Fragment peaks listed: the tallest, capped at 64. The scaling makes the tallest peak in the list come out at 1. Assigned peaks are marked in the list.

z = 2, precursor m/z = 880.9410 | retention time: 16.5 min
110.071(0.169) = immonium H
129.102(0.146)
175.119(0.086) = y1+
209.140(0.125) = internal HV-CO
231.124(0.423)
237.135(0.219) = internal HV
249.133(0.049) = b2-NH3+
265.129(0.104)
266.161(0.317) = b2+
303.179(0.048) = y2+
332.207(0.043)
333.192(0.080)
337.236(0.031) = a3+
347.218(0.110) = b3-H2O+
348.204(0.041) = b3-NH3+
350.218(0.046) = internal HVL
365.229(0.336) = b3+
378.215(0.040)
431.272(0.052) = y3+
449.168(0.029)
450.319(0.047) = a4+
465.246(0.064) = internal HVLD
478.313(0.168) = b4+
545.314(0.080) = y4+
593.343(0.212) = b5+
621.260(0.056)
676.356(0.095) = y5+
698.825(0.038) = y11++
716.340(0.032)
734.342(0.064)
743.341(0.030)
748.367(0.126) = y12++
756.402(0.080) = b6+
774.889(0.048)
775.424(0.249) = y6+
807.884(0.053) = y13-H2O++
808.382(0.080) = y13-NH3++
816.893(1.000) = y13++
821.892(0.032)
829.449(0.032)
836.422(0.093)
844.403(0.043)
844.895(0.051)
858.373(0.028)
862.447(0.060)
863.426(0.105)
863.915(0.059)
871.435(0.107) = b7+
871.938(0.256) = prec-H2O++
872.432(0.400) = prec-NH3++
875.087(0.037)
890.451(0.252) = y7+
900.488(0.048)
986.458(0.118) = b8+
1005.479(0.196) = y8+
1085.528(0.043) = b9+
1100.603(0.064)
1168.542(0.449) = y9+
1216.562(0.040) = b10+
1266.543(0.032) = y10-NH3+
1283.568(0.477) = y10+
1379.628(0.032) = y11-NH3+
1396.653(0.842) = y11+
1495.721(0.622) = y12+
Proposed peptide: KHVLDYDDVMNKQR
Conf.: high, 99%
Modifications: none
Precursor error: -0.1 ppm
Bond coverage: 13 of 13
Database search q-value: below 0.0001
Protein: Protein translocase subunit SecA (secA, B2UPV6)
Location: 788-801

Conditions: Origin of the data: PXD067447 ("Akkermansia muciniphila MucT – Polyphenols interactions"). Organism: Akkermansia muciniphila ATCC BAA-835. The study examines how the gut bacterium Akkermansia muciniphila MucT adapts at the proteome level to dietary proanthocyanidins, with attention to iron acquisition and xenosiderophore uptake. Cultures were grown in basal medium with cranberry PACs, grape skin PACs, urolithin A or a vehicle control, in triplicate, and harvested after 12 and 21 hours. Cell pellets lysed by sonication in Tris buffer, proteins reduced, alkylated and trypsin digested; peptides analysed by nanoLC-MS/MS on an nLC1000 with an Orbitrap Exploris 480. Sample details: strain: MucT (ATCC BAA-835); material: cells; medium: basal medium; treatment: vehicle control; time: 21 h. Enzyme used for proteolysis: trypsin. MS instrument: Orbitrap Exploris 480 | fragmentation: HCD.